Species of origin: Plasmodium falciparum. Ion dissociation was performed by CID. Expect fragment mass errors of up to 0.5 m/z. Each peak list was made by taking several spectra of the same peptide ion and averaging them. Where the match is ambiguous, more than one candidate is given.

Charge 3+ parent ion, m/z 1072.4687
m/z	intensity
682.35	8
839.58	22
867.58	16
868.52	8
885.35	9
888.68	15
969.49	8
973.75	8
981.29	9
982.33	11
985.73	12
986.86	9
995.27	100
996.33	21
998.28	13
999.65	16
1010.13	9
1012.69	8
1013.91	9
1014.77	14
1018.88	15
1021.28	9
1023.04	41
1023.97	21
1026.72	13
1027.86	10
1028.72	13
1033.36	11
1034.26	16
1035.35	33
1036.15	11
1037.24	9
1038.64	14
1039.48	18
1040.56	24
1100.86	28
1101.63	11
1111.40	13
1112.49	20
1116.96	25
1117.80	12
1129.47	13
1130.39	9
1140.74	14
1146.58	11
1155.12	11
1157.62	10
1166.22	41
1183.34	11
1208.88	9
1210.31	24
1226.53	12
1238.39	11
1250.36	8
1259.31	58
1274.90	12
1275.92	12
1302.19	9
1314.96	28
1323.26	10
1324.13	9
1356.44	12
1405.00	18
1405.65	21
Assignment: ENYYEWMLPTIYNKDDDIQS[Phospho]DQLNK (85%)
PTMs: phosphorylation on S20
Formula: C139H204N33O51PS
Calculated mass: 3214.3842 Da
Matched intensity: 30%
Order taken from the database: E1-E5, T10-I11, Y12-D15, D17-K25
Assignments: b5-NH3 (682.35), b6 (885.35), y14²⁺ (888.68), b15²⁺ (981.29), y16²⁺ or y17-H3PO4²⁺ (995.27), b16²⁺ (1038.64), y18²⁺ (1100.86), b8 (1129.47), b8 isotope (1130.39), y19²⁺ (1166.22), b9 (1226.53), y20²⁺ (1259.31)